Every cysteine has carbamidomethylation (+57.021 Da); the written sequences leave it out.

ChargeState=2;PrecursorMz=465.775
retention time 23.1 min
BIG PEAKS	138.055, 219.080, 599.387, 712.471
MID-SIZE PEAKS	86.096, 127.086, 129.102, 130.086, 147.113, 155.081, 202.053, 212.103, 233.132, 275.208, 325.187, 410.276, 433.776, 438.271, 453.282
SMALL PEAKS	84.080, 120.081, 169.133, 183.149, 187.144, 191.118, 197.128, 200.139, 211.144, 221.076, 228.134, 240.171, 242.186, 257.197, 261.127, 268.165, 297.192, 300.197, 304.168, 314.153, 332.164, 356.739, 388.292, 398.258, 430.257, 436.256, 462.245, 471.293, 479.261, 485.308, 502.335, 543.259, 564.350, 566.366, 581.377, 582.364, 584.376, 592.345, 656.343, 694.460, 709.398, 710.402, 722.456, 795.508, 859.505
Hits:
1) AM[Oxidation]LPNIKK	99%
Modifications: oxidation on M2
Theoretical neutral mass: 929.5368 Da
Matched intensity: 72%
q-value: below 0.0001
Measured neutral mass: 929.535 Da
Annotated peaks: y1+ +K = 147.113, y2+ +K = 275.208, y3+ +I = 388.292, y4+ +N = 502.335, y5+ +P = 599.387, y5++ = 300.197, y6+ +L = 712.471, y6++ = 356.739, y7+ +M[Oxidation] = 859.505, y7++ = 430.257, b2+ +AM[Oxidation] = 219.080, b3+ +L = 332.164, b5+ +PN = 543.259, b6+ +I = 656.343, y1-H2O+ = 129.102, y1-NH3+ = 130.086, y2-H2O+ = 257.197, y4-NH3+ = 485.308, y5-NH3+ = 582.364, y7-CH4SO+ = 795.508, y7-CH4SO++ = 398.258, b2-CH4SO+ = 155.081, b3-CH4SO+ = 268.165, b3-H2O+ = 314.153, b5-CH4SO+ = 479.261, b6-CH4SO+ = 592.345, a3+ = 304.168, prec-CH4SO++ = 433.776, int. LP-CO = 183.149, int. NI-CO = 200.139, int. LP = 211.144, int. PN = 212.103, int. NI = 228.134, int. M[Oxidation]L-CO = 233.132, int. IK = 242.186, int. M[Oxidation]L = 261.127, int. LPN = 325.187, int. LPNI = 438.271, int. PNIK = 453.282, immonium K-NH3 = 84.080, immonium L/I = 86.096

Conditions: Sample origin: Prevotella intermedia ATCC 25611 = DSM 20706. Sample details: strain: ATCC 25611. Peptides were generated by digestion with trypsin. Instrument = Orbitrap Fusion Lumos.